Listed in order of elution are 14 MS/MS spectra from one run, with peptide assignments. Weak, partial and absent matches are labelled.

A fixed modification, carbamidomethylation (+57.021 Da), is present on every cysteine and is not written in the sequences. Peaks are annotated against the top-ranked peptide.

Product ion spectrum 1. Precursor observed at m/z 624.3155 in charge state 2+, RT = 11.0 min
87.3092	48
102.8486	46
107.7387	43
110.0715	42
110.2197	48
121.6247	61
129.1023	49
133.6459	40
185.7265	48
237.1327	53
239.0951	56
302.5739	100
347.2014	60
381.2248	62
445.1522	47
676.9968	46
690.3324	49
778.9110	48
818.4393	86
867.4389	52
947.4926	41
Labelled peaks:
m/z 347.2014: y3
m/z 690.3324: y6
m/z 818.4393: y7
m/z 947.4926: y8
Possible peptides:
1. NSVEKEVDATR, 90%
Source protein: PH domain-containing protein (ASPBRDRAFT_53404, A0A1L9UNP8)
Residues: 278-288
Residues whose order the peaks leave open: N1-V3, E6-D8, A9-R11

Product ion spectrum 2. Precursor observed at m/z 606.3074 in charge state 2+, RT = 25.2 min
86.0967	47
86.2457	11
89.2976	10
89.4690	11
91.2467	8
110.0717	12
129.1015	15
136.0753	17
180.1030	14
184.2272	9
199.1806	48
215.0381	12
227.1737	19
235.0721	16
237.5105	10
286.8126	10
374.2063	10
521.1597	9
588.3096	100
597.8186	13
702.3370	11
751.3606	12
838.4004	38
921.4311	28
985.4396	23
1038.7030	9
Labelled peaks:
m/z 86.0967: immonium L/I
m/z 136.0753: immonium Y
m/z 199.1806: a2
m/z 227.1737: b2
m/z 235.0721: internal-M[Oxidation]S
m/z 374.2063: b3
m/z 588.3096: y6
m/z 751.3606: y7
m/z 838.4004: y8
m/z 921.4311: y9-CH4SO
m/z 985.4396: y9
Possible peptides:
1. LIM[Oxidation]SYPASTGR, 90%
Source protein: Thioredoxin domain-containing protein (ASPBRDRAFT_44112, A0A1L9UHR9)
Residues: 147-157
Residues whose order the peaks leave open: P6-R11

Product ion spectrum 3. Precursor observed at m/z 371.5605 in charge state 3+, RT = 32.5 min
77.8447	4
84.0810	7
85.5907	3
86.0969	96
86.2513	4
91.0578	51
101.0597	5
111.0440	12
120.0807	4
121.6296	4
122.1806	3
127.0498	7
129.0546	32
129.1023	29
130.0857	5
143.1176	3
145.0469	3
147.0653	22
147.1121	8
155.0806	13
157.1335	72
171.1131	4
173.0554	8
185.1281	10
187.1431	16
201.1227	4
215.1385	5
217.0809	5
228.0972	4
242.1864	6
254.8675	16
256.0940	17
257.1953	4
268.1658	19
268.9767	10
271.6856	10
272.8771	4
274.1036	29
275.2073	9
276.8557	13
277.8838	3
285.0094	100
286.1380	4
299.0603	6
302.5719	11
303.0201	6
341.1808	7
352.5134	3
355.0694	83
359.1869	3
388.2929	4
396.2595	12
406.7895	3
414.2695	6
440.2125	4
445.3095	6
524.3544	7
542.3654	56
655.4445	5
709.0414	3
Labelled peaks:
m/z 84.0810: immonium K-NH3
m/z 86.0969: immonium L/I
m/z 129.1023: y1-H2O
m/z 130.0857: y1-NH3
m/z 147.1121: y1
m/z 157.1335: a2
m/z 185.1281: b2
m/z 256.0940: internal-GDT-H2O
m/z 257.1953: y2-H2O
m/z 268.1658: internal-LPG
m/z 271.6856: y5(2+)
m/z 274.1036: internal-GDT
m/z 275.2073: y2
m/z 286.1380: internal-IGD
m/z 388.2929: y3
m/z 396.2595: internal-PGLK
m/z 440.2125: b5-H2O
m/z 445.3095: y4
m/z 542.3654: y5
m/z 655.4445: y6
Possible peptides:
1. AIGDTLPGLKK, 99%
Source protein: Uncharacterized protein (ASPBRDRAFT_193969, A0A1L9UUE7)
Residues: 1277-1287
Residues whose order the peaks leave open: A1-I2, G3-T5

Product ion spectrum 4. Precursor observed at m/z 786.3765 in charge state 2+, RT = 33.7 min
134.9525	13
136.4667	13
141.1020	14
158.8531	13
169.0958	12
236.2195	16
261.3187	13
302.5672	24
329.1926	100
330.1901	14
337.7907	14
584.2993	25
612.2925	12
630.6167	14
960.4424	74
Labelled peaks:
m/z 141.1020: a2
m/z 169.0958: b2
m/z 329.1926: y3
m/z 612.2925: b7
m/z 960.4424: y9
Possible peptides:
1. APSGEGLPAQGYDPGR, 60%

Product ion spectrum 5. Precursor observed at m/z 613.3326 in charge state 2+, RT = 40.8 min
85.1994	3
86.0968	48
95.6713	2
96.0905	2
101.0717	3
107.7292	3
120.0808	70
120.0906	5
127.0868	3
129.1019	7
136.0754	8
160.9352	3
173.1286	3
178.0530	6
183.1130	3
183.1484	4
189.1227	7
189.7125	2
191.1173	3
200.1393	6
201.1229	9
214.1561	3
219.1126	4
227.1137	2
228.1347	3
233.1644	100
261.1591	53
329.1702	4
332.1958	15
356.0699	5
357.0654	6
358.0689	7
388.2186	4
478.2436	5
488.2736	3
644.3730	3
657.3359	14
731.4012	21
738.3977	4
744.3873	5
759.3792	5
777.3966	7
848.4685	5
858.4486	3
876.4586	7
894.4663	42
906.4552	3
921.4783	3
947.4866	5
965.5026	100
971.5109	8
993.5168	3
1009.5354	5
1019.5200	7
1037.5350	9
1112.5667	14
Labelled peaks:
m/z 86.0968: immonium L/I
m/z 120.0808: immonium F
m/z 136.0754: immonium Y
m/z 173.1286: internal-TV-CO
m/z 183.1130: internal-TV-H2O
m/z 189.1227: y2
m/z 191.1173: internal-FA-CO
m/z 201.1229: internal-TV
m/z 219.1126: internal-FA
m/z 233.1644: a2
m/z 261.1591: b2
m/z 332.1958: b3
m/z 488.2736: y5
m/z 644.3730: y6
m/z 731.4012: y7
m/z 738.3977: b6
m/z 876.4586: y8-H2O
m/z 894.4663: y8
m/z 947.4866: y9-H2O
m/z 965.5026: y9
m/z 1019.5200: b9-H2O
m/z 1037.5350: b9
m/z 1112.5667: y10
Possible peptides:
1. LFAYSRPTTVA, 99%
Source protein: 60S ribosomal protein L20 (ASPBRDRAFT_40340, A0A1L9UTL2)
Residues: 169-179
Residues whose order the peaks leave open: P7-T9, V10-A11
Likely interfering peptide: GPKPYNPIVQLQDGPSK (3+), giving y4 388.2186, b6 657.3359, y7 744.3873, y9 971.5109

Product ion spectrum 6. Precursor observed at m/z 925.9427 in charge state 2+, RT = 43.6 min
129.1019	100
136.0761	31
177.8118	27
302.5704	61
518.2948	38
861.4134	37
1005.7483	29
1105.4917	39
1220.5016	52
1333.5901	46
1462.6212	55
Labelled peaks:
m/z 136.0761: immonium Y
m/z 518.2948: b4
m/z 861.4134: y7
m/z 1105.4917: y9
m/z 1220.5016: y10
m/z 1333.5901: y11
m/z 1462.6212: y12
Possible peptides:
1. IFKEIDEDTASYTYR, 90%
Source protein: Fatty acid synthase subunit beta (ASPBRDRAFT_194025, A0A1L9UV02)
Residues: 1779-1793
Residues whose order the peaks leave open: I1-K3, E7-D8, T9-R15

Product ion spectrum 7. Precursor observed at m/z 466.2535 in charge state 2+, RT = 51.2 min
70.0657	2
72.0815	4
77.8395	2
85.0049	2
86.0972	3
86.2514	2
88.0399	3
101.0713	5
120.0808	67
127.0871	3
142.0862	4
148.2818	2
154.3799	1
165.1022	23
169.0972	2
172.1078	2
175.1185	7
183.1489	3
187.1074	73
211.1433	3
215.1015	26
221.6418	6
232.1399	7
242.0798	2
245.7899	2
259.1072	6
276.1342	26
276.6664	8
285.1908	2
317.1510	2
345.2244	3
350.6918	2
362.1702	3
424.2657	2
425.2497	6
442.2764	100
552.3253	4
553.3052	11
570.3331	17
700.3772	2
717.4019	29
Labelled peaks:
m/z 70.0657: immonium P
m/z 72.0815: immonium V
m/z 86.0972: immonium L/I
m/z 88.0399: a1
m/z 101.0713: immonium Q
m/z 120.0808: immonium F
m/z 175.1185: y1
m/z 183.1489: internal-PL-CO
m/z 187.1074: a2
m/z 211.1433: internal-PL
m/z 215.1015: b2
m/z 221.6418: y4(2+)
m/z 232.1399: y2
m/z 276.1342: internal-FQ
m/z 345.2244: y3
m/z 350.6918: y6-NH3(2+)
m/z 362.1702: b3
m/z 424.2657: y4-H2O
m/z 425.2497: y4-NH3
m/z 442.2764: y4
m/z 553.3052: y5-NH3
m/z 570.3331: y5
m/z 717.4019: y6
Possible peptides:
1. DVFQPLGR, 99%
Source protein: Nephrocystin 3-like N-terminal domain-containing protein (ASPBRDRAFT_162737, A0A1L9U5M6)
Residues: 584-591
Residues whose order the peaks leave open: D1-V2

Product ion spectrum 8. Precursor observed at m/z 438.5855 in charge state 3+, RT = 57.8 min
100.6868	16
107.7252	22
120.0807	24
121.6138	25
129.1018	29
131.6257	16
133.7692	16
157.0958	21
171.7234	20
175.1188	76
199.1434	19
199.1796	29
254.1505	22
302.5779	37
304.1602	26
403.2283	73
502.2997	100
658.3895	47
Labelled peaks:
m/z 129.1018: internal-GV-CO
m/z 157.0958: internal-GV
m/z 175.1188: y1
m/z 199.1434: internal-VV
m/z 254.1505: b3-H2O
m/z 304.1602: y2
m/z 403.2283: y3
m/z 502.2997: y4
m/z 658.3895: y6
Possible peptides:
1. ISALEAAGVVVER, 90%
Source protein: Succinate--CoA ligase [ADP-forming] subunit alpha, mitochondrial (ASPBRDRAFT_132758, A0A1L9UAY3)
Residues: 301-313
Residues whose order the peaks leave open: I1-A7, G8-V9

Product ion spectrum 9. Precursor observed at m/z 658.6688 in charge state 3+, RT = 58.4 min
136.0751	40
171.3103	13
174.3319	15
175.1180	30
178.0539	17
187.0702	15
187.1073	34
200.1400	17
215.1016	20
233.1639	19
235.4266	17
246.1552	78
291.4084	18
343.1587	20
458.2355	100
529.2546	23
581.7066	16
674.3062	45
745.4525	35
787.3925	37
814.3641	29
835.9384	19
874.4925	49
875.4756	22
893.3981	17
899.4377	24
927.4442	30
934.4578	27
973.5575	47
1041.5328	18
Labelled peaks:
m/z 175.1180: y1
m/z 187.0702: internal-DA
m/z 246.1552: y2
m/z 458.2355: y4
m/z 674.3062: y6
m/z 787.3925: y7
m/z 814.3641: b8
m/z 927.4442: b9
m/z 934.4578: y8
Possible peptides:
1. ANNVKGDDILFLTDPDAR, 90%
Source protein: Thioredoxin peroxidase (ASPBRDRAFT_590302, A0A1L9UKP1)
Residues: 100-117
Residues whose order the peaks leave open: A1-D8, T13-D14, P15-D16
Likely interfering peptide: DVQVETVTGVLR (2+), giving b2 215.1016, b3 343.1587, y7 745.4525, y8 874.4925, y9 973.5575

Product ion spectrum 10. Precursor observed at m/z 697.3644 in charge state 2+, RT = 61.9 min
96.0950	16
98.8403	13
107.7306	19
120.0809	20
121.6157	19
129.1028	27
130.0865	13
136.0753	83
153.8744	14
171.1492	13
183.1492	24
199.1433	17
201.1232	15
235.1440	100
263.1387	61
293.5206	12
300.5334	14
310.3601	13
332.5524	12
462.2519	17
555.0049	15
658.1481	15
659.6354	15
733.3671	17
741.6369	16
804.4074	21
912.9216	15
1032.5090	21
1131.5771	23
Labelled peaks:
m/z 129.1028: y1-H2O
m/z 130.0865: y1-NH3
m/z 136.0753: immonium Y
m/z 171.1492: internal-VV-CO
m/z 199.1433: internal-VV
m/z 201.1232: internal-IS
m/z 235.1440: a2
m/z 263.1387: b2
m/z 462.2519: y4
m/z 733.3671: y7
m/z 804.4074: y8
m/z 1032.5090: y10
m/z 1131.5771: y11
Possible peptides:
1. YVVDIADGVDISK, 90%
Source protein: 26S proteasome regulatory subunit 8 homolog (ASPBRDRAFT_114682, A0A1L9UYZ9)
Residues: 78-90
Residues whose order the peaks leave open: Y1-V2, D4-I5, D7-V9, D10-K13

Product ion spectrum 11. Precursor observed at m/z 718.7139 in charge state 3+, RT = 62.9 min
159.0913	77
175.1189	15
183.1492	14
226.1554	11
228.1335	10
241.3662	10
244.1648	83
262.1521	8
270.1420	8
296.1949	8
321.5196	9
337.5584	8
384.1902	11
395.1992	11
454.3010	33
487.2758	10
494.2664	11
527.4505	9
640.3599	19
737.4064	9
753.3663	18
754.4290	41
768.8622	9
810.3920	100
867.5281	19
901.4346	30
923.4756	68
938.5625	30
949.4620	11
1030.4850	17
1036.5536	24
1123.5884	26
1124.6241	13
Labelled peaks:
m/z 159.0913: immonium W
m/z 226.1554: y2-H2O
m/z 244.1648: y2
m/z 454.3010: y4
m/z 640.3599: y6
m/z 867.5281: b8
m/z 901.4346: y8
m/z 938.5625: b9
m/z 1030.4850: y9
Possible peptides:
1. VKANEVILAWEM[Oxidation]NGEPLPK, 90%
Source protein: Oxidoreductase molybdopterin-binding domain-containing protein (ASPBRDRAFT_173972, A0A1L9UNY7)
Residues: 320-338
Residues whose order the peaks leave open: V1-L8, M12-N13, G14-E15, P16-L17, P18-K19

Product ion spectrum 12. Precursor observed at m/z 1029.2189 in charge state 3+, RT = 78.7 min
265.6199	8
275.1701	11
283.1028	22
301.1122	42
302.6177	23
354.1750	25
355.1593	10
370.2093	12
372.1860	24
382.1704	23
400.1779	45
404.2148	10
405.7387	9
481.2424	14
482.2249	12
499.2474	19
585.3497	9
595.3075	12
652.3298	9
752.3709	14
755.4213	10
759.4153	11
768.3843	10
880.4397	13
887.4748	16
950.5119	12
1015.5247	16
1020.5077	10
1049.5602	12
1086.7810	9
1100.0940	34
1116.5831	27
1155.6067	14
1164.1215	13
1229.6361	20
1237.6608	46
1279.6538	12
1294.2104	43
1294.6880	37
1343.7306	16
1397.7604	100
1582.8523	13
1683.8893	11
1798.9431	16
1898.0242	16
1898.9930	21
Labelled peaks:
m/z 275.1701: y3
m/z 283.1028: b3-H2O
m/z 301.1122: b3
m/z 370.2093: internal-GNVV
m/z 372.1860: a4
m/z 382.1704: b4-H2O
m/z 400.1779: b4
m/z 404.2148: y4
m/z 481.2424: b5-H2O
m/z 482.2249: b5-NH3
m/z 499.2474: b5
m/z 595.3075: b6-NH3
m/z 759.4153: b7
m/z 887.4748: b8
m/z 1015.5247: y11
m/z 1049.5602: y22(2+)
m/z 1100.0940: b22(2+)
m/z 1116.5831: y12
m/z 1155.6067: b24-NH3(2+)
m/z 1164.1215: b24(2+)
m/z 1237.6608: y25(2+)
m/z 1294.2104: y26(2+)
m/z 1343.7306: y27(2+)
m/z 1397.7604: y15
m/z 1582.8523: y17
m/z 1798.9431: y19
m/z 1898.0242: y20
Possible peptides:
1. EGNVVLFQTTVVDTGKPAITGAGAELLEGAK, 99%
Source protein: Peroxisomal hydratase-dehydrogenase-epimerase (ASPBRDRAFT_36029, A0A1L9UYQ0)
Residues: 868-898
Residues whose order the peaks leave open: E1-N3, T10-V11, D13-T14, G15-K16, P17-I19, G21-A22, G23-A24, E25-L27, G29-K31

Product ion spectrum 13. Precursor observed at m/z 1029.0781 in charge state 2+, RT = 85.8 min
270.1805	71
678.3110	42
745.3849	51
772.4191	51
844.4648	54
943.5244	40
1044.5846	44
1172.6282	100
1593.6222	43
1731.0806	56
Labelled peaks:
m/z 270.1805: b3
m/z 745.3849: y7
m/z 772.4191: b7
m/z 844.4648: y8
m/z 943.5244: y9
m/z 1044.5846: y10
m/z 1172.6282: y11
Possible peptides:
1. AVVILEM[Oxidation]IQTVVNGISQAR, 90%
Source protein: Uncharacterized protein (ASPBRDRAFT_193969, A0A1L9UUE7)
Residues: 1324-1342
Residues whose order the peaks leave open: A1-V3, I4-M7, N13-R19

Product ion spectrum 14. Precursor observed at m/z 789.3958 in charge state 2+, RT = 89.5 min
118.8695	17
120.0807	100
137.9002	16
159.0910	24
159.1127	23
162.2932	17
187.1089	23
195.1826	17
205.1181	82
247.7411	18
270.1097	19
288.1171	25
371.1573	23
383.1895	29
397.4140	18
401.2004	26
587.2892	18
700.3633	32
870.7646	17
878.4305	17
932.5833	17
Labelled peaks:
m/z 120.0807: immonium F
m/z 159.0910: immonium W
m/z 187.1089: y2-H2O
m/z 205.1181: y2
m/z 270.1097: b3-H2O
m/z 288.1171: b3
m/z 371.1573: internal-PTGD
m/z 383.1895: b4-H2O
m/z 401.2004: b4
m/z 587.2892: b5
m/z 700.3633: b6
m/z 878.4305: y9
Possible peptides:
1. EASLWLGPTGDVFSV, 90%
Source protein: Acetoacetate decarboxylase (ASPBRDRAFT_666359, A0A1L9U340)
Residues: 239-253
Residues whose order the peaks leave open: E1-S3, G7-F13, S14-V15

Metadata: Species: Aspergillus brasiliensis CBS 101740. Sample details: strain: CBS 101740; material: conidia; treatment: pulsed light; dose: 1.24 J/cm2. The sample was digested using trypsin. Run on Q Exactive HF.